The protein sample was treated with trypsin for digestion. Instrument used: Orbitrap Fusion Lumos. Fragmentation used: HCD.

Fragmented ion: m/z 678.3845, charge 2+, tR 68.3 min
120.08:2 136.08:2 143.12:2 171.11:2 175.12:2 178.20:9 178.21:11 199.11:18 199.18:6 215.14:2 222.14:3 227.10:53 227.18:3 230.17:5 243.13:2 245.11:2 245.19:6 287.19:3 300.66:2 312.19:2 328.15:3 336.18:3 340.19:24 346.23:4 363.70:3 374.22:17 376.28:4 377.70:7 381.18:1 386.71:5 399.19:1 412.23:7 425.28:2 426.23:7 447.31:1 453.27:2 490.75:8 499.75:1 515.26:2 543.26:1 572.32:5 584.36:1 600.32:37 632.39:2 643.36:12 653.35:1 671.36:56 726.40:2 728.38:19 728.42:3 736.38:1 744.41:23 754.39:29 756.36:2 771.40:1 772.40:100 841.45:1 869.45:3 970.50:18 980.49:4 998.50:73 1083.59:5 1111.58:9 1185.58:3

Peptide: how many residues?
Its length is 11 residues.

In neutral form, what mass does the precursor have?
(m/z − 1.00728) × 2 = 1354.754 Da.

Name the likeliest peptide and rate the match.
[+229.1629]-GSPEATPELLL (99%)

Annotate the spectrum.
245.19 is y2; 584.36 is y5; 287.19 is b1; 374.22 is b2; 600.32 is b4; 671.36 is b5; 772.40 is b6; 869.45 is b7; 998.50 is b8; 1111.58 is b9; 227.18 is y2-H2O; 653.35 is b5-H2O; 754.39 is b6-H2O; 980.49 is b8-H2O; 346.23 is a2; 572.32 is a4; 643.36 is a5; 744.41 is a6; 970.50 is a8; 1083.59 is a9; 171.11 is internal-TP-CO; 199.11 is internal-TP; 215.14 is internal-EL-CO; 227.10 is internal-PE; 243.13 is internal-EL; 328.15 is internal-TPE; 340.19 is internal-PEL; 399.19 is internal-PEAT; 453.27 is internal-PELL; 230.17 is whole tag